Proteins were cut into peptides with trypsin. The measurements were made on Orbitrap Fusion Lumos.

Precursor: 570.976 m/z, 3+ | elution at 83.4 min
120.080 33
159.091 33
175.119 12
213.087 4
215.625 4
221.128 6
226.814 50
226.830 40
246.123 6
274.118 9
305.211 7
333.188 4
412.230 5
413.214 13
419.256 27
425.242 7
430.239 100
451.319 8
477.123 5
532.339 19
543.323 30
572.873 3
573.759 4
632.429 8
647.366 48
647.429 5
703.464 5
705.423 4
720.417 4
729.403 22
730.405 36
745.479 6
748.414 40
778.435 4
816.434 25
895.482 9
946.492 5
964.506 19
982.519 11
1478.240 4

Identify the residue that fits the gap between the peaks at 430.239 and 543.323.
The gap comes to 113.084. The residue that fits is leucine or isoleucine (L/I), residue mass 113.084.

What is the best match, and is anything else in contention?
[TMTpro]-NLDTFSWLPASR, near certain

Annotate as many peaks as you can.
430.239 (y4+), 647.366 (b3+), 748.414 (b4+), 730.405 (b4-H2O+), 120.080 (F immonium), 159.091 (W immonium), 543.323 (y5+), 419.256 (b1+), 816.434 (y7+), 729.403 (y6+), 964.506 (b6-H2O+), 532.339 (b2+), 413.214 (y4-NH3+), 175.119 (y1+), 982.519 (b6+), 274.118 (internal-SW), 895.482 (b5+), 305.211 (whole tag), 246.123 (internal-SW-CO), 412.230 (y4-H2O+), 333.188 (y3+), 720.417 (a4+), 215.625 (y4++)

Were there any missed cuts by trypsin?
No missed cleavages.

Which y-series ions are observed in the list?
y1, y3, y4, y5, y6 and y7.

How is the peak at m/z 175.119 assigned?
You are looking at y1+ at m/z 175.119, which corresponds to the last residue (R), charge 1+.

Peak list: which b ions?
b1, b2, b3, b4, b5 and b6.